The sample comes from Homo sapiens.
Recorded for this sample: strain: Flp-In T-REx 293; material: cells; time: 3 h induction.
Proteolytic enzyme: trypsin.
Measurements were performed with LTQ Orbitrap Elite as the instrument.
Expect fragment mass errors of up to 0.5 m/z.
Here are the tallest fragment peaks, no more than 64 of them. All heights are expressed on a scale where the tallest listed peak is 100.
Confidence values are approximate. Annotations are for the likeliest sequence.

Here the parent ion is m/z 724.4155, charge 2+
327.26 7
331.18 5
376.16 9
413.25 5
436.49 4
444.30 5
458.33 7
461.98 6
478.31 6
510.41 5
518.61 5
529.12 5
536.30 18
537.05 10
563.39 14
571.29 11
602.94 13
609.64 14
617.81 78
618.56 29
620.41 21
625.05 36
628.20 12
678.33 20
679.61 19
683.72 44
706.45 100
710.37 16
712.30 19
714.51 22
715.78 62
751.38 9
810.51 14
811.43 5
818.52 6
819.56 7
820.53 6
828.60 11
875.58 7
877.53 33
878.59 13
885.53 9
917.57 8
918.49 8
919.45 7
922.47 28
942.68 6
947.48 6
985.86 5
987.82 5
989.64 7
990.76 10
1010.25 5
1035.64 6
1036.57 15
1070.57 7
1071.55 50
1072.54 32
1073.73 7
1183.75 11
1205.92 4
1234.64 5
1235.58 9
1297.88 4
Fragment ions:
563.39 → y5
620.41 → y6
877.53 → y9
990.76 → y10
327.26 → b3
458.33 → b4
571.29 → b5
828.60 → b8
885.53 → b9
942.68 → b10
1070.57 → b11
1183.75 → b12
1297.88 → b13
810.51 → b8-H2O
715.78 → prec-H2O++
878.59 → y9 iso1
Top hit: VVQMLGSLGGQINK[Label:2H(4)] (confidence 99%)
Modifications: a SILAC label on K14
Theoretical neutral mass: 1446.8166 Da
Explained intensity: 24%
Cleavages seen: 9 of 13
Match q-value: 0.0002
Observed mass: 1446.816 Da